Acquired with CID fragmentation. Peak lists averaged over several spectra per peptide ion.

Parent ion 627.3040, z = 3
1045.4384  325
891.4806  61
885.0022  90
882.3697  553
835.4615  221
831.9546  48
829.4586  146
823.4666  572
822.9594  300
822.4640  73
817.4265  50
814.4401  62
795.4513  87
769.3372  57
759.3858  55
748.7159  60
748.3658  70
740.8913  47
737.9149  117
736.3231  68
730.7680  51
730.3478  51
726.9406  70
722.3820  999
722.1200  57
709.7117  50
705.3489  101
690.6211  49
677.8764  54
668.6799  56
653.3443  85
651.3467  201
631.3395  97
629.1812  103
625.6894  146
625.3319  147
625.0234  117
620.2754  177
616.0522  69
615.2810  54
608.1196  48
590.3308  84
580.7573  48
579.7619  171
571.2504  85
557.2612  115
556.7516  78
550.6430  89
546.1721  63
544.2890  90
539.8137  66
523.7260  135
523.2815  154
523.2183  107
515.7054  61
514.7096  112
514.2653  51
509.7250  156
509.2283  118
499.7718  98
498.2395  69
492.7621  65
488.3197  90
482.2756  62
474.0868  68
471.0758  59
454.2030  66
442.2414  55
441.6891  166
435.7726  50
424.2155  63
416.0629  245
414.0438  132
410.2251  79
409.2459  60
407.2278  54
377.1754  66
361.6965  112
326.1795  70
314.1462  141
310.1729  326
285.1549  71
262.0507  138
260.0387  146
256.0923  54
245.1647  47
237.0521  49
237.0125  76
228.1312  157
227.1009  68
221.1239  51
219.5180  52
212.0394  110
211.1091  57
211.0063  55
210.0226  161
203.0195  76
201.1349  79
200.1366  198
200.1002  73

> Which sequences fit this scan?
NFRSDFDYLAQNVYK
Certainty: high

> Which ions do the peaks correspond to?
y2: 310.17
internal AQN: 314.15
y5(2+): 326.18
y6(2+): 361.70
internal NVY: 377.18
y3: 409.25
b7(2+): 441.69
y8(2+): 499.77
b8-17(2+): 514.71
b8(2+): 523.22
y4: 523.28
b8(2+) isotope: 523.73
b9-17(2+): 571.25
b9(2+): 579.76
b10(2+): 615.28
b5: 620.28
y5: 651.35
y6-17: 705.35
y6: 722.38
b12(2+): 736.32
y7: 835.46
b7: 882.37
b8: 1045.44

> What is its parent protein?
Polyamine oxidase 1 (MPAO1, O64411), residues 112 to 126.

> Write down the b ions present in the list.
b5, b7, b8, b9, b10 and b12.

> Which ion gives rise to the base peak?
The signal at m/z 722.3820 is annotated y6: the last 6 residues (AQNVYK), charge 1+.

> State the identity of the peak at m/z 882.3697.
m/z 882.3697: b7, the first 7 residues (NFRSDFD), charge 1+.